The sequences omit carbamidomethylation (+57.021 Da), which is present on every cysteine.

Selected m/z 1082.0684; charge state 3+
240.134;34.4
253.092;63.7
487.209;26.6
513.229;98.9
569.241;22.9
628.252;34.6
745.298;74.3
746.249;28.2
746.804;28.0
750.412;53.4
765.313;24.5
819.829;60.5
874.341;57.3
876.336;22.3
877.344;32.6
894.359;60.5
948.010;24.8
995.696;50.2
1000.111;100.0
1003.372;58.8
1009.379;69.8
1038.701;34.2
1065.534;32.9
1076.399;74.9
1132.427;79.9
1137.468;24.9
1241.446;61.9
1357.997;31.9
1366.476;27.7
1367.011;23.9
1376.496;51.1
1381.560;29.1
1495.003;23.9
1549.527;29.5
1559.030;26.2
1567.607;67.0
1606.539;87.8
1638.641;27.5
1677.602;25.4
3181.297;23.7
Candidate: KEGGDEEEEEEDDDAGEEDKDEHDHDEL
Reliability: 99%
Other contenders: none found
Molecular formula: C126H182N34O67
Matched intensity: 77%
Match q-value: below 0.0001
Taxon: Mytilus edulis
Measured neutral mass: 3243.183 Da
Stretches of unproven order: K1-D5, E11-D12, G16-E17, E18-D19, H25-L28
Peak identities: {"y4": 513.229, "y5": 628.252, "y6": 765.313, "y7": 894.359, "y8": 1009.379, "y9": 1137.468, "y9 2+": 569.241, "y11": 1381.560, "y13": 1567.607, "y14": 1638.641, "y14 2+": 819.829, "y15 2+": 877.344, "b5": 487.209, "b7": 745.298, "b8": 874.341, "b9": 1003.372, "b10": 1132.427, "b12": 1376.496, "b14": 1606.539, "b15": 1677.602, "b24 2+": 1366.476, "y7-H2O": 876.336, "y12-H2O 2+": 746.804, "y21-H2O 2+": 1241.446, "y27-H2O 2+": 1549.527, "b2-H2O": 240.134, "b24-NH3 2+": 1357.997, "precursor-NH3 3+": 1076.399, "int. HD": 253.092}

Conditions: Organism(s): Mytilus edulis. The sample: material: digestive gland mitochondria; extract: phosphoprotein enrichment; treatment: hypoxia-reoxygenation (10 min anoxia, 15 min reoxygenation). Protease for the digest: trypsin. Instrument = Q Exactive.